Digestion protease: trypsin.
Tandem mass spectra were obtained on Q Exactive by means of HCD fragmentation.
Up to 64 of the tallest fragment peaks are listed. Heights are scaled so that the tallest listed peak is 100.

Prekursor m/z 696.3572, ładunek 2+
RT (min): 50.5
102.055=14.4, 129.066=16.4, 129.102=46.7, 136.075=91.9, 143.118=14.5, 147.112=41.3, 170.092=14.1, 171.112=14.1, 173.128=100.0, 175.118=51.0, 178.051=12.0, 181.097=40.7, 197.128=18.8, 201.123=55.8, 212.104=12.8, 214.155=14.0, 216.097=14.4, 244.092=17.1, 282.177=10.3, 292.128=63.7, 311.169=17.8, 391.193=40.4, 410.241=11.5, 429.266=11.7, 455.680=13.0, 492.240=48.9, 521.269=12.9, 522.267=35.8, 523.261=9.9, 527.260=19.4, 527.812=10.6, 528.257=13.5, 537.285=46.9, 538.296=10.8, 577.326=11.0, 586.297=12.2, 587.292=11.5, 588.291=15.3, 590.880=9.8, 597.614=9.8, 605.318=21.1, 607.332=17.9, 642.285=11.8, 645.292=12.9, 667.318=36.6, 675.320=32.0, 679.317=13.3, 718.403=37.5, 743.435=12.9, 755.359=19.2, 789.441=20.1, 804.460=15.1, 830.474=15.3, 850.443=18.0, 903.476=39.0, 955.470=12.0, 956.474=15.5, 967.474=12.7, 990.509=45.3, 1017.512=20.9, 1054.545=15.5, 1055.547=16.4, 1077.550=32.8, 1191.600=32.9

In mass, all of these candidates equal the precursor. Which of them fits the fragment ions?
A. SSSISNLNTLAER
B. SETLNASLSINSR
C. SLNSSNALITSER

C fits best. Count of matched b and y ions: 2 for A, 1 for B and 11 for C.

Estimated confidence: 0.99
Fragment annotation:
- 102.055: immonium E
- 173.128: a(2)
- 175.118: y(1)
- 201.123: b(2)
- 391.193: y(3)
- 492.240: y(4)
- 587.292: y(11)-H2O 2+
- 588.291: y(5)-NH3
- 605.318: y(5)
- 718.403: y(6)
- 789.441: y(7)
- 903.476: y(8)
- 990.509: y(9)
- 1077.550: y(10)
- 1191.600: y(11)